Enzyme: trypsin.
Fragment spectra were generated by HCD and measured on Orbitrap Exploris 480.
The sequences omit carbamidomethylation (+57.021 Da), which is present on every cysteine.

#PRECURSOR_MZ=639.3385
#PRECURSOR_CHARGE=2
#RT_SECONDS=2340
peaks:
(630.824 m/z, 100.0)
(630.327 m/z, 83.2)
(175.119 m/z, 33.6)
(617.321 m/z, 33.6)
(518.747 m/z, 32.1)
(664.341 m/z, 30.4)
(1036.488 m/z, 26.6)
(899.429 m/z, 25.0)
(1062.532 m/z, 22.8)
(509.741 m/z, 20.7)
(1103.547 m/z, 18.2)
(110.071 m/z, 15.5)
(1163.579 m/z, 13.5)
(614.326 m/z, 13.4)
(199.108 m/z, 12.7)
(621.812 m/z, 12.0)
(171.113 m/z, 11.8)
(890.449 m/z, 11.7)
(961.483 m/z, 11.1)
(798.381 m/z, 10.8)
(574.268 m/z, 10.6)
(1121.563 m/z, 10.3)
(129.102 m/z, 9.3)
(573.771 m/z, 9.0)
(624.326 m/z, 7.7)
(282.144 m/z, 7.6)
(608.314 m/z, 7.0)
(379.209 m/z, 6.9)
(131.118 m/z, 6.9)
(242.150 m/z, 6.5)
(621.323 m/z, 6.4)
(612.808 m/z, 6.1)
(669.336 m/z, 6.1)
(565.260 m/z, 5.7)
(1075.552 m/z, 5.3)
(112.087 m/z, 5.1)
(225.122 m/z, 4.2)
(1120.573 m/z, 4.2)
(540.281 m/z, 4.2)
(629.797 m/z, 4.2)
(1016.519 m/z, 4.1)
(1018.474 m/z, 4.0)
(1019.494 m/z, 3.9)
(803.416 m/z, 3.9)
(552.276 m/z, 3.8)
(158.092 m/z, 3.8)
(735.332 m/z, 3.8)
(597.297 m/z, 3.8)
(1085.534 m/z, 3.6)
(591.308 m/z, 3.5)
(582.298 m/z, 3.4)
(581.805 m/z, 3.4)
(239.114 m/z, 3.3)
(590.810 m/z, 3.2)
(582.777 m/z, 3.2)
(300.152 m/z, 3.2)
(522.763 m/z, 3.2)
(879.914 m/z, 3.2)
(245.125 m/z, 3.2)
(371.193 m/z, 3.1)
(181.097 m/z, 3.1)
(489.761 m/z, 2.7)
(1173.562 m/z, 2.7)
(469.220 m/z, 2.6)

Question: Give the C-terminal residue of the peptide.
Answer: Arginine, written R.

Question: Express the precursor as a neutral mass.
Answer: It is 1276.662 Da, since (m/z − 1.00728) × 2 gives that value.

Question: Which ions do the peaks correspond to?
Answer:
  175.119 y1 +R
  664.341 y6
  489.761 y9^2 +ASR
  540.281 y10^2 +T
  590.810 y11^2 +T
  199.108 b2 +PT
  300.152 b3 +T
  371.193 b4 +A
  614.326 b6 +SR
  1016.519 b10
  1103.547 b11 +S
  552.276 b11^2
  158.092 y1-NH3
  245.125 y2-NH3
  803.416 y7-NH3
  890.449 y8-NH3
  961.483 y9-NH3
  1062.532 y10-NH3
  1163.579 y11-NH3
  581.805 y11-H2O^2
  582.298 y11-NH3^2
  181.097 b2-H2O
  282.144 b3-H2O
  597.297 b6-NH3
  1085.534 b11-H2O
  171.113 a2
  1075.552 a11
  630.327 precursor-H2O^2
  630.824 precursor-NH3^2
  112.087 Imm-R-NH3
  591.308 y11^2 iso1

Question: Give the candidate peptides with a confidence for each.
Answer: PTTASRPFSASR [fairly high]

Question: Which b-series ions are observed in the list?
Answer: b2, b3, b4, b6, b10 and b11.

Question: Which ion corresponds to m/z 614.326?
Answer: m/z 614.326 is assigned as b6, that is, the first 6 residues (PTTASR), charge 1+.

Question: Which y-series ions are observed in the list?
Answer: y1, y6, y9, y10 and y11.